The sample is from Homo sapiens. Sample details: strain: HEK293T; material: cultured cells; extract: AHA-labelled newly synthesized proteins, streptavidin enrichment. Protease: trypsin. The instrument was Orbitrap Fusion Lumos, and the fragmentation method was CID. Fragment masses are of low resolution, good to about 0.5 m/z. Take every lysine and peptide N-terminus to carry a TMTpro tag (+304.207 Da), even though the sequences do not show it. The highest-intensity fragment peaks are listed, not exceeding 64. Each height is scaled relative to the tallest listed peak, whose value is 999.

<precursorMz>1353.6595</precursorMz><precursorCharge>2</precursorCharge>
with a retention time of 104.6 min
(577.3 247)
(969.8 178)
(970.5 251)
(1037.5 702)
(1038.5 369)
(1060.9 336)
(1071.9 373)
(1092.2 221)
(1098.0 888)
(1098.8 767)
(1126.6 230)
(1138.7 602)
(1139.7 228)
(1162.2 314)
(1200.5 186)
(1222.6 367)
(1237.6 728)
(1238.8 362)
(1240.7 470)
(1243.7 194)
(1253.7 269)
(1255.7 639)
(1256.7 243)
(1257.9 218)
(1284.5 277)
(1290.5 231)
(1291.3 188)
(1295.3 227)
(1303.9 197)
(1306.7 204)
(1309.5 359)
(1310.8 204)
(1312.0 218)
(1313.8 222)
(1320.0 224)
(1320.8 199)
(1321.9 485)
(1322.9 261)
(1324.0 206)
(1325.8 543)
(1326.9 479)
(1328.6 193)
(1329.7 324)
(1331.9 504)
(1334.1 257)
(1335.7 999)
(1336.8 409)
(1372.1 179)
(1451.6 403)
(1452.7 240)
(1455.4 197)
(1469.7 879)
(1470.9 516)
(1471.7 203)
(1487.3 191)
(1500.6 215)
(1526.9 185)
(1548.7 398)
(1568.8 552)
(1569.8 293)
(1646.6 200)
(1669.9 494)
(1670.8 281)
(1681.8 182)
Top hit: VEFETSEEVDVTPTFDTMGLR
Assignment confidence: good, 90%
Modifications: only the fixed ones
Chemical formula: C112[13C]7H185N25[15N]2O42S
Monoisotopic mass: 2705.3067 Da
Share of listed intensity explained: 36%
Bond coverage: 6 of 20
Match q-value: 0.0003
Protein: Eukaryotic initiation factor 4A-III (EIF4A3, P38919)
Position in protein: 26-46
Protein's organism: Homo sapiens
Order not shown by the fragments: V1-E7, V9-D10, P13-D16, T17-R21
Peak assignments:
y5 577.3
y9 1037.5
y9 iso1 1038.5
b7 1126.6
y10 1138.7
y10 iso1 1139.7
y11 1237.6
y11 iso1 1238.8
b8 1255.7
b8 iso1 1256.7
y13 1451.6
y13 iso1 1452.7
b10 1469.7
b10 iso1 1470.9
b11 1568.8
b11 iso1 1569.8
b12 1669.9
b12 iso1 1670.8